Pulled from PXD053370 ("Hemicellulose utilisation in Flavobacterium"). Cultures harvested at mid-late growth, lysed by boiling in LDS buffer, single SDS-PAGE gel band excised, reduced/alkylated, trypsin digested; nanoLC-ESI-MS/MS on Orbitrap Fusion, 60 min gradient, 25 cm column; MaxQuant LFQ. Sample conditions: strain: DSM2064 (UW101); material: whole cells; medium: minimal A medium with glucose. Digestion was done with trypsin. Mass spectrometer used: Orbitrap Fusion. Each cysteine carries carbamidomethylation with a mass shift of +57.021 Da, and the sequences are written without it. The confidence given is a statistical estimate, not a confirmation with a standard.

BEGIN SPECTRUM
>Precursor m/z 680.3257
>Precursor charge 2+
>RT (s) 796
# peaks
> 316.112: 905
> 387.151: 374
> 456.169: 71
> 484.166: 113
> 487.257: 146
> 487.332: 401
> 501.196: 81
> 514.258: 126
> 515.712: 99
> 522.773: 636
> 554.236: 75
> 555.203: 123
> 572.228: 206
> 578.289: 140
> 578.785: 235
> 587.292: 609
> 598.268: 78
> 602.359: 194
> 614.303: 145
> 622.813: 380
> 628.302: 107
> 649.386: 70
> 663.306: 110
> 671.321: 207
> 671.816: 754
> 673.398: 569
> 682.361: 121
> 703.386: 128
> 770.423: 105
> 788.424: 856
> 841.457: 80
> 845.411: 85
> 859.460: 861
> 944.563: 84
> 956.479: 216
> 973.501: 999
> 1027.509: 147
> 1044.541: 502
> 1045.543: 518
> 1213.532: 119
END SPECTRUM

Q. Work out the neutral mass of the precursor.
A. The calculation (m/z − 1.00728) × 2 returns 1358.637 Da.

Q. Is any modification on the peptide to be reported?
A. Nope.

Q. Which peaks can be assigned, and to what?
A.
316.112,b3
387.151,b4
484.166,b5-NH3
487.257,y9++
487.332,y4
501.196,b5
514.258,y10-NH3++
522.773,y10++
555.203,b6-NH3
572.228,b6
578.289,y11-H2O++
578.785,y11-NH3++
587.292,y11++
598.268,b12-H2O++
602.359,y5
614.303,y12-NH3++
622.813,y12++
671.321,precursor-H2O++
671.816,precursor-NH3++
673.398,y6
788.424,y7
841.457,y8-H2O
859.460,y8
956.479,y9-NH3
973.501,y9
1027.509,y10-NH3
1044.541,y10
1045.543,y10 M+1
1213.532,b12

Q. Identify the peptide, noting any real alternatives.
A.
* DAEANADADRIAK: 99%

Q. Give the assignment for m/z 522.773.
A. That's y10++ at m/z 522.773, in other words the last 10 residues (ANADADRIAK), charge 2+.